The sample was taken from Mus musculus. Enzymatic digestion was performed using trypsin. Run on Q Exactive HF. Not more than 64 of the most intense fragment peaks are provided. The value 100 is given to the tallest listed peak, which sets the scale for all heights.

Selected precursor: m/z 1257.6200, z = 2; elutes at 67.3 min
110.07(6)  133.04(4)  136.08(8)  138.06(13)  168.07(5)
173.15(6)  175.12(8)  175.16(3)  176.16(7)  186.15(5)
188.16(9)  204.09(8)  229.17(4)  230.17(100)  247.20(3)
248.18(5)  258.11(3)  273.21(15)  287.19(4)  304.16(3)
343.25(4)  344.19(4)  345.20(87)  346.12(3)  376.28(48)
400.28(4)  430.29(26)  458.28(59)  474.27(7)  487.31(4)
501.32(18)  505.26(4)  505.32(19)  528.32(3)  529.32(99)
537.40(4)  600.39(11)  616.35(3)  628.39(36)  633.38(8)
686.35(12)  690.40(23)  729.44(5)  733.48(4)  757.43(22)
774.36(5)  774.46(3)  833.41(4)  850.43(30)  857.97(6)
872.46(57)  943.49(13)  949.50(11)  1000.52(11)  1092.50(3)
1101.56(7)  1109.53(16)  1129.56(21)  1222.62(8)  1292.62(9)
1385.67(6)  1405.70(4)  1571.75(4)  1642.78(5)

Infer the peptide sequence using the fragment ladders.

Precursor record: m/z 1257.6200 | charge 2+ | neutral mass 2513.225 Da.

y ions, from the C-terminus, starting at water plus a proton (19.018):
y1 376.28: +357.26 = K(+229.16)
y2 505.32: +129.04 = E
y3 633.38: +128.06 = Q
y4 690.40: +57.02 = G
y5 850.43: +160.03 = C(+57.02)
y6 949.50: +99.07 = V
y7 1109.53: +160.03 = C(+57.02)
y8 1222.62: +113.09 = L/I
y9 1385.67: +163.05 = Y
y ion 1571.75: +186.08 = a gap, perhaps W, or A + D, or E + G
y ion 1642.78: +71.03 = A
Interval from the last y ion to the full peptide (MH+): 871.45 = a stretch that the mass alone does not identify

b ions read from the N-terminal end; the starting point is a proton (1.007):
b1 345.20: +344.19 = D with the terminal +229.16
b2 458.28: +113.08 = L/I
b3 529.32: +71.04 = A
b4 628.39: +99.07 = V
b5 757.43: +129.04 = E
b6 872.46: +115.03 = D
b7 943.49: +71.03 = A
b8 1000.52: +57.03 = G
b9 1129.56: +129.04 = E
b10 1292.62: +163.06 = Y
b11 1405.70: +113.08 = L/I

The match is [+229.1629]-DLAVEDAGEYLC[+57.0215]VC[+57.0215]GQEK[+229.1629] (calculated mass 2513.218 Da). Telling L from I takes more than these masses.

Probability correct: 0.99
Peak labels: y1 = 376.28, y2 = 505.32, y3 = 633.38, y4 = 690.40, y5 = 850.43, y6 = 949.50, y7 = 1109.53, y8 = 1222.62, y9 = 1385.67, y11 = 1571.75, y12 = 1642.78, b1 = 345.20, b2 = 458.28, b3 = 529.32, b4 = 628.39, b5 = 757.43, b6 = 872.46, b7 = 943.49, b8 = 1000.52, b9 = 1129.56, b10 = 1292.62, b11 = 1405.70, y2-18 = 487.31, y3-17 = 616.35, y5-17 = 833.41, y7-17 = 1092.50, a2 = 430.29, a3 = 501.32, a4 = 600.39, a5 = 729.44, a9 = 1101.56, QE internal = 258.11, C[+57.0215]GQ internal = 346.12, imm. C(cam) = 133.04, imm. Y = 136.08, cleaved tag = 230.17